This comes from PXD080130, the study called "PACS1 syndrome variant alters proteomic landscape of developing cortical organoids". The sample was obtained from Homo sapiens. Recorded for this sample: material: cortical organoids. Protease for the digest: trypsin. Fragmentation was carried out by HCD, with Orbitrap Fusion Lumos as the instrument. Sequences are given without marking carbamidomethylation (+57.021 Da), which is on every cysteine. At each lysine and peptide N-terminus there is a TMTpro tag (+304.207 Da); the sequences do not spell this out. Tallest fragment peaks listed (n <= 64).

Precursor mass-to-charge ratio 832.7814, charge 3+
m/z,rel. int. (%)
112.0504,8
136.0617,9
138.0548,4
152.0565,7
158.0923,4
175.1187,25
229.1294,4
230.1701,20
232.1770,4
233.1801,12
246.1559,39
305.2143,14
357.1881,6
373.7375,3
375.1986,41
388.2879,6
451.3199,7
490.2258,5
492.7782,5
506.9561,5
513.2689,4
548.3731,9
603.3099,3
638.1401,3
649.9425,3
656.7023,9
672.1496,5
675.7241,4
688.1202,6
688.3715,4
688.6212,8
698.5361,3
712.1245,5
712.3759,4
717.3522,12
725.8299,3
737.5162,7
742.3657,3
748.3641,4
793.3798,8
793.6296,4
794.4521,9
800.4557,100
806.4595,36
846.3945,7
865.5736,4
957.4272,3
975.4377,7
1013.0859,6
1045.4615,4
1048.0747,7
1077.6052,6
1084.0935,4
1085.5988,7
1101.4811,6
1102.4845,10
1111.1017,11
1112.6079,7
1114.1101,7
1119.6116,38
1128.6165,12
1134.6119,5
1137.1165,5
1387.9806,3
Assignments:
ion	m/z
y1 +R	175.1187
y2 +A	246.1559
y3 +E	375.1986
y4 +D	490.2258
y5 +L	603.3099
y6 +N	717.3522
y7 +E	846.3945
y8 +E	975.4377
b1 +K	737.5162
b2 +Q	865.5736
y1-NH3	158.0923
y2-NH3	229.1294
y3-H2O	357.1881
y8-H2O	957.4272
y10-H3PO4	1101.4811
tag ion	305.2143
Best candidate: KQKGS[Phospho]EENLDEAR
Reliability: near certain
Could also be: none close
Mods: phosphorylation on S5; Species: Homo sapiens; Measured neutral mass: 2495.322 Da